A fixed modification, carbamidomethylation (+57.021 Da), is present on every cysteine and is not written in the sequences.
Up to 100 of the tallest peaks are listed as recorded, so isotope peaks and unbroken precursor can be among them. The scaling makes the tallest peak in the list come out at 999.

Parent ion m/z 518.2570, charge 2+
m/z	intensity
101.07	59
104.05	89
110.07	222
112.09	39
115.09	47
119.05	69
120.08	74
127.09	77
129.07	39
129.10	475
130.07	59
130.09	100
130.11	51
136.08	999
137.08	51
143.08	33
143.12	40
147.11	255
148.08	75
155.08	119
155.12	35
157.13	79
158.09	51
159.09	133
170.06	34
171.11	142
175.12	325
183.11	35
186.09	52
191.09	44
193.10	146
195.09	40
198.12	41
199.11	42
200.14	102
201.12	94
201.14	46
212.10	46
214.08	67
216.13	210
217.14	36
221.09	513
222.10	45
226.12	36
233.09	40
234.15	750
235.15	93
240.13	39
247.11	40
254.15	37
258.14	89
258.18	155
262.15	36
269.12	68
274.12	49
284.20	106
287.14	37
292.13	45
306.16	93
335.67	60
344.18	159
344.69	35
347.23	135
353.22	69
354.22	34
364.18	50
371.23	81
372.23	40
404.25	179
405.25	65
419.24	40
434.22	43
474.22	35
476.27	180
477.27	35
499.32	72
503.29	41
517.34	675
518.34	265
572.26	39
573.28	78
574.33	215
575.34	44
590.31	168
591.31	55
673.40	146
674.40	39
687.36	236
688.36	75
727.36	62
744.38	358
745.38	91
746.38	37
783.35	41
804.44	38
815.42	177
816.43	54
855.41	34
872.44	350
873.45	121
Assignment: YGAGPNGIMR
Reliability: confident
Alternative assignments: none close
PTMs: none
Calculated mass: 1034.4967 Da
Bonds covered: 9 of 9
Protein match: Mitochondrial genome maintenance protein Mgr2 (NCU00527, Q7SDL7)
Residues the ladder does not order: none
Annotated peaks: 101.07 internal-GA-CO | 104.05 imm M | 112.09 imm R-NH3 | 127.09 internal-GP-CO | 129.07 internal-GA | 136.08 imm Y | 137.08 imm Y M+1 | 143.12 internal-GI-CO | 155.08 internal-GP | 158.09 y(1)-NH3 | 171.11 internal-GI | 175.12 y(1) | 186.09 internal-GAG | 193.10 a(2) | 212.10 internal-PN | 221.09 b(2) | 222.10 b(2) M+1 | 226.12 internal-AGP | 269.12 internal-GPN | 274.12 b(3)-H2O | 292.13 b(3) | 306.16 y(2) | 335.67 y(6)-NH3(2+) | 344.18 y(6)(2+) | 344.69 y(6)(2+) M+1 | 364.18 y(7)-NH3(2+) | 419.24 y(3) | 476.27 y(4) | 477.27 y(4) M+1 | 573.28 y(5)-NH3 | 590.31 y(5) | 591.31 y(5) M+1 | 687.36 y(6) | 688.36 y(6) M+1 | 727.36 y(7)-NH3 | 744.38 y(7) | 745.38 y(7) M+1 | 746.38 y(7) M+2 | 815.42 y(8) | 816.43 y(8) M+1 | 855.41 y(9)-NH3 | 872.44 y(9) | 873.45 y(9) M+1

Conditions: Source organism: Neurospora crassa. Conditions of this sample: strain: FGSC 2489; genotype: wild type; medium: Vogel's salts, pre-grown on 2% sucrose; treatment: glucomannodextrins; dose: 2 mM; time: 2 minute. Protease for the digest: trypsin. The data come from Q Exactive.